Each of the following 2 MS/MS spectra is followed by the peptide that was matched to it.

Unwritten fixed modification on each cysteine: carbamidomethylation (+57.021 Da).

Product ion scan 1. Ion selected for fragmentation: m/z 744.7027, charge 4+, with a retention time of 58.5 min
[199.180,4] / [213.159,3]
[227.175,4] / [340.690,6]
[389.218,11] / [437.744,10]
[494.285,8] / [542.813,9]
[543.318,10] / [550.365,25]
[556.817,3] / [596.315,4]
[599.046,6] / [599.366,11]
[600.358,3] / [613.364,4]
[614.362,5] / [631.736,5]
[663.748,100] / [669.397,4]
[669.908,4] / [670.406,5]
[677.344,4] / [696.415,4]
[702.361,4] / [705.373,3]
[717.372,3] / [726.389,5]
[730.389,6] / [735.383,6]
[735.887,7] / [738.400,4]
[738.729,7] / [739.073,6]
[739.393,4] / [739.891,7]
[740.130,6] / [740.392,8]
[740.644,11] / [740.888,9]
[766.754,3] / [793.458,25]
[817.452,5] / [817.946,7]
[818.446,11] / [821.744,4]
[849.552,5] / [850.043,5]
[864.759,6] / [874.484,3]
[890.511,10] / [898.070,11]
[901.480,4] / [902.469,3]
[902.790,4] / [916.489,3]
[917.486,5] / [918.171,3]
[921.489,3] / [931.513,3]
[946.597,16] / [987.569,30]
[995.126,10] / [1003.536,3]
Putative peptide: PPPPPPPPPLPPPPPPPPLPPLPLPPLKK
Confidence in the match: high, 90%
Labelled peaks:
y19+++	663.748
b10+	987.569
y10++	550.365
y18++	946.597
b4+	389.218
y17++	898.070
y19++	995.126
y17+++	599.046
y16++	849.552
b9+	874.484

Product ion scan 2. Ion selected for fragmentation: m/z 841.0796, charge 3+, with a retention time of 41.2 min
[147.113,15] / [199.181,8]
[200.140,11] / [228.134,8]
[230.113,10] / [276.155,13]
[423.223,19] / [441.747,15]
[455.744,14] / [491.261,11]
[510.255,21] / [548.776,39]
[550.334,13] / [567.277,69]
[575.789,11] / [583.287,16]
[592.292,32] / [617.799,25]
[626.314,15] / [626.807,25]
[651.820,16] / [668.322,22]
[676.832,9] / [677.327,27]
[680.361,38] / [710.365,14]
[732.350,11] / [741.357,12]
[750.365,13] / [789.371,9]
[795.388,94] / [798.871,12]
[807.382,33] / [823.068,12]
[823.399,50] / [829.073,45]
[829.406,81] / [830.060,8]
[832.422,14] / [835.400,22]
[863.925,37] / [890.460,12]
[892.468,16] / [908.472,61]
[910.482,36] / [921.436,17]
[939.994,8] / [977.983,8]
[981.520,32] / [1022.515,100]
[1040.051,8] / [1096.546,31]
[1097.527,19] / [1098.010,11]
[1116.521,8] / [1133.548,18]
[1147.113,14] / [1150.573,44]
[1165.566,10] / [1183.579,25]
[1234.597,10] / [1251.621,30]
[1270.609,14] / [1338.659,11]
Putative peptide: LLSHVCSIADSSTQNLDLGSFEK
Confidence in the match: very high, 99%
Labelled peaks:
y9+	1022.515
y7+	795.388
y5+	567.277
y8+	908.472
y10+	1150.573
b10++	548.776
y6+	680.361
b16++	863.925
b8+	910.482
b15++	807.382
b11++	592.292
b9+	981.520
b10+	1096.546
y11+	1251.621
b13-H2O++	677.327
b11+	1183.579
b12-H2O++	626.807
y11-NH3++	617.799
precursor-NH3+++	835.400
y4+	510.255
y3+	423.223
y10-NH3+	1133.548
b17++	921.436
b11-H2O++	583.287
b8-H2O+	892.468
y1+	147.113
y11++	626.314
b8++	455.744
b12+	1270.609
b6+	710.365
y2+	276.155
b5+	550.334
b14++	750.365
b14-H2O++	741.357
y8-H2O+	890.460
b15-NH3++	798.871
internal NL-CO	200.140
b9++	491.261
y12+	1338.659
y10++	575.789
internal TQ	230.113
y11-NH3+	1234.597
b11-H2O+	1165.566
a2+	199.181
internal NL	228.134
b18++	977.983

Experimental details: Fragmentation | HCD. Source: synthetic peptides.